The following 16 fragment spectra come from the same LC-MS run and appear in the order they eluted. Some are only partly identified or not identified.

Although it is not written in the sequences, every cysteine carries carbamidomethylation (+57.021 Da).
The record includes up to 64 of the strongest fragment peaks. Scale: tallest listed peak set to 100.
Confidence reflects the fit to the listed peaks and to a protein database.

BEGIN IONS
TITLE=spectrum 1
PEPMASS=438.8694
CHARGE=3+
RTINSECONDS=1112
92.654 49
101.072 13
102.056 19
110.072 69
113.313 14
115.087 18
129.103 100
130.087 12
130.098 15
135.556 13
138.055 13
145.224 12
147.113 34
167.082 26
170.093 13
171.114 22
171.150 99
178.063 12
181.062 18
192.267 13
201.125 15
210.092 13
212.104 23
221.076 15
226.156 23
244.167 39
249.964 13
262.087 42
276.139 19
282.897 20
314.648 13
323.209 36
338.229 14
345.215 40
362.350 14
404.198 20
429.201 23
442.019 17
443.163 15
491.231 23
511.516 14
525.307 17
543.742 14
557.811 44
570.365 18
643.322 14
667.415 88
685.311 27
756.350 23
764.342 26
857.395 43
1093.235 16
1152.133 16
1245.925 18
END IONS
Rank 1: PNM(ox)VTAGHSCPK
Confidence in the match: confident, 99%
Explained peaks:
147.113: y1
244.167: y2
404.198: y3
491.231: y4
314.648: y5^2
685.311: y6
756.350: y7
857.395: y8
429.201: y8^2
212.104: b2
129.103: y1-18
130.087: y1-17
226.156: y2-18
543.742: y10-17^2
110.072: immonium H

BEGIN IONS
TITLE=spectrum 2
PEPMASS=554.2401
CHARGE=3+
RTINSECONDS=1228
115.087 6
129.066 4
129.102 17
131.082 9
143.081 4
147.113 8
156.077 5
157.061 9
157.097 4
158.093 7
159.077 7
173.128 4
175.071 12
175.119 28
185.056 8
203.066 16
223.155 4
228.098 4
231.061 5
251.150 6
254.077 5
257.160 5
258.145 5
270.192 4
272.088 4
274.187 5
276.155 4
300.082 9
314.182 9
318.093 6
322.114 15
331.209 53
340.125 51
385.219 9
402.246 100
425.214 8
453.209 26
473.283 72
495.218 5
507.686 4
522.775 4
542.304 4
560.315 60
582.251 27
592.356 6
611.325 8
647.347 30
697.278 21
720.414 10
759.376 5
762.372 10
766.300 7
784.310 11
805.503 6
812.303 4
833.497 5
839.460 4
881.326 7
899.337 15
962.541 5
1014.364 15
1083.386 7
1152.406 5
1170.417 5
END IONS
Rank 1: SDHIEDSDDSSAAGVR
Confidence in the match: likely, 75%
Explained peaks:
175.119: y1
274.187: y2
331.209: y3
402.246: y4
473.283: y5
560.315: y6
647.347: y7
762.372: y8
203.066: b2
340.125: b3
453.209: b4
582.251: b5
697.278: b6
784.310: b7
899.337: b8
1014.364: b9
507.686: b9^2
158.093: y1-17
257.160: y2-17
314.182: y3-17
385.219: y4-17
542.304: y6-18
185.056: b2-18
322.114: b3-18
766.300: b7-18
881.326: b8-18
1083.386: b10-18
1170.417: b11-18
175.071: a2
425.214: a4
115.087: internal-AA-28
129.066: internal-AG
129.102: internal-GV-28
131.082: internal-SA-28
143.081: internal-AA
157.097: internal-GV
159.077: internal-SA
223.155: internal-HI-28
231.061: internal-DD
251.150: internal-HI
300.082: internal-DSD-18
318.093: internal-DSD
495.218: internal-DHIE

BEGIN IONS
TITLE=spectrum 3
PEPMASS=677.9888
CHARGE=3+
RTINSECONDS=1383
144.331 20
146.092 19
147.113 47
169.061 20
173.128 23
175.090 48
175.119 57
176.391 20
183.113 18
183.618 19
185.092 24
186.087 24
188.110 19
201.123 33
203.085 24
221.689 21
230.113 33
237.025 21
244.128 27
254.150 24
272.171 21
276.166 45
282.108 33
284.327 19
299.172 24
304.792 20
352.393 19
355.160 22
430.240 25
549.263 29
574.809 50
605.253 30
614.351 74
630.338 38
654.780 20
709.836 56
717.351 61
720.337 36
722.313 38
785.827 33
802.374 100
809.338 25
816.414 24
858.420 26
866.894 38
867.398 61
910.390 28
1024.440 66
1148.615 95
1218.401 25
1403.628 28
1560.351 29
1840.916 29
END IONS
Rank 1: LGQEGQALNEGGRGDGSETR with an M+1 precursor
Confidence in the match: probable, 90%
Explained peaks:
175.119: y1
276.166: y2
549.263: y5
709.836: y14^2
802.374: y16^2
866.894: y17^2
299.172: b3
867.398: y17^2 iso1

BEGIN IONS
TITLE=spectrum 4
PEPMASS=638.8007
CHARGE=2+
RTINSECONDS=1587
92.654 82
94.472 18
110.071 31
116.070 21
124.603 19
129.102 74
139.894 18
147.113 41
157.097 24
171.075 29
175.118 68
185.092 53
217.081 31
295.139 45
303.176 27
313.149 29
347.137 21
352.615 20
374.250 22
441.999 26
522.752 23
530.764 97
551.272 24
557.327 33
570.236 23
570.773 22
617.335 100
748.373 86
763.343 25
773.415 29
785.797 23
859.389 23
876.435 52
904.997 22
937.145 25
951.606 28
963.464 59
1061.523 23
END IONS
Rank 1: TDPSQMTNVQR
Confidence in the match: confident, 99%
Explained peaks:
175.118: y1
303.176: y2
617.335: y5
748.373: y6
876.435: y7
963.464: y8
530.764: y9^2
217.081: b2
295.139: internal-PSQ-18
313.149: internal-PSQ
347.137: internal-SQM

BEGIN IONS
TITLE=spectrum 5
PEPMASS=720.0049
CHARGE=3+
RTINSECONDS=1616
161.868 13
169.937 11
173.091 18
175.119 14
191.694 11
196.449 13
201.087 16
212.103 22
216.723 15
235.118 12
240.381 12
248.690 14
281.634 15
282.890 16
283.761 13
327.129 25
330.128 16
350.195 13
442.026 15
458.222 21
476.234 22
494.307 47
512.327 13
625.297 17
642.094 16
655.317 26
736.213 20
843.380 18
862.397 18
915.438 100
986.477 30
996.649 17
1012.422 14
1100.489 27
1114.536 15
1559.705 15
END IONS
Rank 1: KQEQEAEEAGAAPNDIAEEK with an M+1 precursor
Confidence in the match: probable, 90%
Explained peaks:
476.234: y4
915.438: y8
458.222: y8^2
986.477: y9
1114.536: y11
843.380: b7
1100.489: b10
625.297: b5-18
327.129: internal-PND
330.128: internal-EAE

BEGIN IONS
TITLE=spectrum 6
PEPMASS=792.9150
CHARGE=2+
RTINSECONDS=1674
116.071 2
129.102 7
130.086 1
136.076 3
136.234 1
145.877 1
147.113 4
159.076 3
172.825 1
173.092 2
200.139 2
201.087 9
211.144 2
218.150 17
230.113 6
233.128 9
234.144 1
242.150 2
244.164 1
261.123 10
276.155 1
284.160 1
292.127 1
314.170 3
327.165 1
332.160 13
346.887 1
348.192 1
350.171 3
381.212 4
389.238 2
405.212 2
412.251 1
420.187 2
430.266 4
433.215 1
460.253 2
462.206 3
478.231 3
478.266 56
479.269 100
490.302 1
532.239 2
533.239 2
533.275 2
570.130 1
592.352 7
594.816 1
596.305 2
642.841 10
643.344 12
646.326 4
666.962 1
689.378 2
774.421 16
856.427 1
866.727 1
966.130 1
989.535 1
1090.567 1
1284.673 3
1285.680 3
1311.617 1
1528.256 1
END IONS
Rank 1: TGAAPPSGSAVSTAPVSK
Confidence in the match: probable, 90%
Explained peaks:
147.113: y1
234.144: y2
430.266: y4
689.378: y7
1090.567: y12
1284.673: y14
642.841: y14^2
159.076: b2
230.113: b3
129.102: y1-18
130.086: y1-17
412.251: y4-18
643.344: y14^2 iso1
1285.680: y14 iso1

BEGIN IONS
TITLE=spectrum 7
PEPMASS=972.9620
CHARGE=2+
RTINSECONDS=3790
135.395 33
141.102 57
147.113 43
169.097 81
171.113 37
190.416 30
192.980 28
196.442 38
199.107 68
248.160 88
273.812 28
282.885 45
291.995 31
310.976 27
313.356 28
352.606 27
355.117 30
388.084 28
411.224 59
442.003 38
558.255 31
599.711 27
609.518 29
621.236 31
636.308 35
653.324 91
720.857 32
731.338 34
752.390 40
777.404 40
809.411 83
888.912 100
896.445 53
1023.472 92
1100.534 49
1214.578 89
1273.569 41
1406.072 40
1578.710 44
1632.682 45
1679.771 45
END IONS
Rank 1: PAPTSNYNGFSGVNQYTK
Confidence in the match: confident, 99%
Explained peaks:
147.113: y1
248.160: y2
411.224: y3
653.324: y5
752.390: y6
809.411: y7
896.445: y8
1100.534: y10
1214.578: y11
1578.710: y14
1679.771: y15
888.912: y16^2
169.097: b2
731.338: b7
141.102: a2
171.113: internal-PT-28
199.107: internal-PT

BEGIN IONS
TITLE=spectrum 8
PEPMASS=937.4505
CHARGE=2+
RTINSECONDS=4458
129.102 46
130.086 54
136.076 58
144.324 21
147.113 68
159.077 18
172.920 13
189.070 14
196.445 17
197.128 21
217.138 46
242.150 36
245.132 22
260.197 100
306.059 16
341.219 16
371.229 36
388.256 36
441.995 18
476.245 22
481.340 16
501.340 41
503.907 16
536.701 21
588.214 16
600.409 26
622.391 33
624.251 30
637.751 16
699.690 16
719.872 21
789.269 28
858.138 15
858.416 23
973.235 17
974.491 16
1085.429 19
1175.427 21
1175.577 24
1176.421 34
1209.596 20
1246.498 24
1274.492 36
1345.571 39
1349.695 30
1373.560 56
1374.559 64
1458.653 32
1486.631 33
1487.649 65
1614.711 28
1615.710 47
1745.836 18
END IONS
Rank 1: ASYDTNDSGGNAVVLQLK, carrying a sodium ion in place of a proton (+21.982 Da) at an undetermined site
Confidence in the match: possible, 40%
Explained peaks:
147.113: y1
260.197: y2
388.256: y3
501.340: y4
600.409: y5
858.416: y16^2
159.077: b2
789.269: b7
1175.427: b12
1274.492: b13
1373.560: b14
1614.711: b16
129.102: y1-18
130.086: y1-17
371.229: y3-17
1246.498: a13
1345.571: a14
242.150: internal-LQ
341.219: internal-VLQ
136.076: immonium Y
1374.559: b14 iso1
1615.710: b16 iso1

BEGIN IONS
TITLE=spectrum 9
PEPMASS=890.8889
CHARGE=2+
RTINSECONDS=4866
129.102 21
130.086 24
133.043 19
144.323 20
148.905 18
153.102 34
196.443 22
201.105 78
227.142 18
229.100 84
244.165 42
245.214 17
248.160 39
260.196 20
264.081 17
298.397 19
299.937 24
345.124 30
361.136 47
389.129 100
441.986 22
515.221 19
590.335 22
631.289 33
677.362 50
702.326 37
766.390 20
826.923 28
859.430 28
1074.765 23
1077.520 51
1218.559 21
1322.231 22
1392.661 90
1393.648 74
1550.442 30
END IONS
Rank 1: PMCPSMSTPDSWGVTK
Confidence in the match: probable, 90%
Explained peaks:
248.160: y2
590.335: y5
677.362: y6
1077.520: y10
1392.661: y13
229.100: b2
389.129: b3
129.102: y1-18
130.086: y1-17
201.105: a2
361.136: a3
345.124: internal-CPS
133.043: immonium C(cam)

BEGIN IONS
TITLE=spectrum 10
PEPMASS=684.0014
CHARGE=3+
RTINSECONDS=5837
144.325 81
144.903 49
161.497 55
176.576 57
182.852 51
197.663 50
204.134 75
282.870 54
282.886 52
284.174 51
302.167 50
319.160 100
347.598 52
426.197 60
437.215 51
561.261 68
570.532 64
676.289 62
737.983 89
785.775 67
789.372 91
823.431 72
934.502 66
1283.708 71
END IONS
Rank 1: ELLVRDDCFILDNGAN(deam)GK
Confidence in the match: probable, 85%
Explained peaks:
204.134: y2
319.160: y3
561.261: y6
676.289: y7
789.372: y8
823.431: b7-18

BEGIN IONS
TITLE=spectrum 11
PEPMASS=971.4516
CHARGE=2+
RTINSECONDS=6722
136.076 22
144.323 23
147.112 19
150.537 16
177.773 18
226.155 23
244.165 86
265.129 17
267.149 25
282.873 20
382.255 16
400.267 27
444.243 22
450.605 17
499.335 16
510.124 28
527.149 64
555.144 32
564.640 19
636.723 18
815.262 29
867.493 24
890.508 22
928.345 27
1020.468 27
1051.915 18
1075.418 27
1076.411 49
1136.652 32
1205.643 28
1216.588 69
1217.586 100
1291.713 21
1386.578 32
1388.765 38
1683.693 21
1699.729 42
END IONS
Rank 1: CCN(-nh3)HPYLFPAAAIEAPK
Confidence in the match: possible, 40%
Explained peaks:
147.112: y1
244.165: y2
444.243: y4
867.493: y9
555.144: b4
815.262: b6
928.345: b7
1075.418: b8
226.155: y2-18
527.149: a4
136.076: immonium Y

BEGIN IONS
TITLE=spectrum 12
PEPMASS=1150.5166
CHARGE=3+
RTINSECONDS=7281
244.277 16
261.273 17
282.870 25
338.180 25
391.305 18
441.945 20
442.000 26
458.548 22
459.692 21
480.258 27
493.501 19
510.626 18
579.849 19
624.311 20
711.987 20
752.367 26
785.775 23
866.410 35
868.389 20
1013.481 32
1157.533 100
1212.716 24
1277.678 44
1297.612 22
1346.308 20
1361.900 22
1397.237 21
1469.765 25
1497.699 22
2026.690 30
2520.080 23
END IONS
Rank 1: FQETN(deam)QSLTEMDNSYFLSRGSFNQGSAAYR
Confidence in the match: unlikely, 25%
Alternatives: FQETNQSLTEMDN(deam)SYFLSRGSFNQGSAAYR (unlikely, 20%); FQ(deam)ETNQSLTEMDNSYFLSRGSFNQGSAAYR (unlikely, 5%); FQETNQ(deam)SLTEMDNSYFLSRGSFNQGSAAYR (unlikely, 5%)
Explained peaks (best match):
338.180: y2
480.258: y4
624.311: y6
752.367: y7
866.410: y8
1013.481: y9
1157.533: y11

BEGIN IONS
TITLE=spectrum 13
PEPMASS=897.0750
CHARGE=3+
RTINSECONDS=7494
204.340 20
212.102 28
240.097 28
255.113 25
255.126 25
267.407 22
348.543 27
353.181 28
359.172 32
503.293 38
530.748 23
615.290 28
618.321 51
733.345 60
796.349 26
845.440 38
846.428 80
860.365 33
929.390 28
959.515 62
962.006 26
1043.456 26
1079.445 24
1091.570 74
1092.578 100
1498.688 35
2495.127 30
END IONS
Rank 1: NPFQQNMLSMSECYILDN(deam)GGNKK
Confidence in the match: probable, 85%
Explained peaks:
503.293: y5
618.321: y6
733.345: y7
846.428: y8
959.515: y9
1498.688: y13
212.102: b2
359.172: b3
615.290: b5
860.365: b7
1043.456: b9-17

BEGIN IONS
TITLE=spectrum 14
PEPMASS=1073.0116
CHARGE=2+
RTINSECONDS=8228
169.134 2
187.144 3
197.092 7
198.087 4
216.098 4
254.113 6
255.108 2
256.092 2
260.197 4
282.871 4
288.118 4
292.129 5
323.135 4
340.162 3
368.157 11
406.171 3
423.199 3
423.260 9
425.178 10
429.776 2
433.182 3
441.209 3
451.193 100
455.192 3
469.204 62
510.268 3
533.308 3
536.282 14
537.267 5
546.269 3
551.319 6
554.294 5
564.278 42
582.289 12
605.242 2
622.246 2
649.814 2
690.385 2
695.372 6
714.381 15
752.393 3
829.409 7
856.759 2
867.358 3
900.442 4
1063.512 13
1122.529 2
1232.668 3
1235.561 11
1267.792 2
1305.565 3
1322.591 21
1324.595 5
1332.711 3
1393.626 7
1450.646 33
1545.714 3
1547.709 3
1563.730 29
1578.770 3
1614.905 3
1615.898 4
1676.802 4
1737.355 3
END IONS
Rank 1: VN(-nh3)GNTILGASGDYADYQYLK
Confidence in the match: likely, 70%
Explained peaks:
260.197: y2
423.260: y3
551.319: y4
714.381: y5
829.409: y6
900.442: y7
1063.512: y8
1235.561: y10
1322.591: y11
1393.626: y12
1450.646: y13
1563.730: y14
1676.802: y15
197.092: b2
254.113: b3
368.157: b4
469.204: b5
582.289: b6
695.372: b7
752.393: b8
533.308: y4-18
1305.565: y11-17
1545.714: y14-18
451.193: b5-18
564.278: b6-18
340.162: a4
441.209: a5
554.294: a6
198.087: internal-NT-18
216.098: internal-NT
292.129: internal-YQ
455.192: internal-YQY

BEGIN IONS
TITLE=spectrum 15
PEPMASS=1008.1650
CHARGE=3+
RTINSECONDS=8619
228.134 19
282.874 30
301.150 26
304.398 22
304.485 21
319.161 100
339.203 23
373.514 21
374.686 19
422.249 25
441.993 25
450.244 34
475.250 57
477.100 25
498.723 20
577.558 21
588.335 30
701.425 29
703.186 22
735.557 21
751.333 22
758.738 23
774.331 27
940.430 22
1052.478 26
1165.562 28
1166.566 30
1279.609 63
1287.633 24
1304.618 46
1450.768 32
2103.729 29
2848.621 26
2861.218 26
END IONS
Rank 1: AAIGHPFDENLNPLQTWCEQLLGVN(deam)GK
Confidence in the match: probable, 85%
Explained peaks:
319.161: y3
475.250: y5
588.335: y6
701.425: y7
1304.618: y11
450.244: b5
1052.478: b10
1165.562: b11
1279.609: b12
301.150: y3-18
422.249: a5
228.134: internal-NL
339.203: internal-PLQ
1166.566: b11 iso1

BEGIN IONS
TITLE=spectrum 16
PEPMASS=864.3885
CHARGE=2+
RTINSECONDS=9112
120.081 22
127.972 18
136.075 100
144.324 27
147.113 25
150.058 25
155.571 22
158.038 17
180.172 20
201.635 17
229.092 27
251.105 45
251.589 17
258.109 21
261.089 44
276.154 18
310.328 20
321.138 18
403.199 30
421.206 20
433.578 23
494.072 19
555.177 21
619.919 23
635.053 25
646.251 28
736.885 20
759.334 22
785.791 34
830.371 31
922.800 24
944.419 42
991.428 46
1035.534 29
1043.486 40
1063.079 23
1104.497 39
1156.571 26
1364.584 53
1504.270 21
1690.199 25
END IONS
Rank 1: NNNNDIVNAIMELTM and a sodium ion in place of a proton (+21.982 Da), position not fixed by the fragments
Confidence in the match: probable, 90%
Explained peaks:
150.058: y1
251.105: y2
646.251: y5
759.334: y6
830.371: y7
944.419: y8
1043.486: y9
1156.571: y10
229.092: b2
1364.584: b12
555.177: b5-17

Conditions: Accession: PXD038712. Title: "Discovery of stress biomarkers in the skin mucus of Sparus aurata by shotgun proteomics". Species of origin: Sparus aurata. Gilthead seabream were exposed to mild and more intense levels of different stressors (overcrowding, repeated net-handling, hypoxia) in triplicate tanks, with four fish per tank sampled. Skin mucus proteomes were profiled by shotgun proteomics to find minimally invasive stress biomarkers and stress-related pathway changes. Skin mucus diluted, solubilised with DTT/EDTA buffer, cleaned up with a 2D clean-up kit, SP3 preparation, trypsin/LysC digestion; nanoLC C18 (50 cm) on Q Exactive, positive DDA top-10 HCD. The sample: material: skin mucus; treatment: hypoxia. Digestion protease: trypsin. MS/MS acquired on Q Exactive.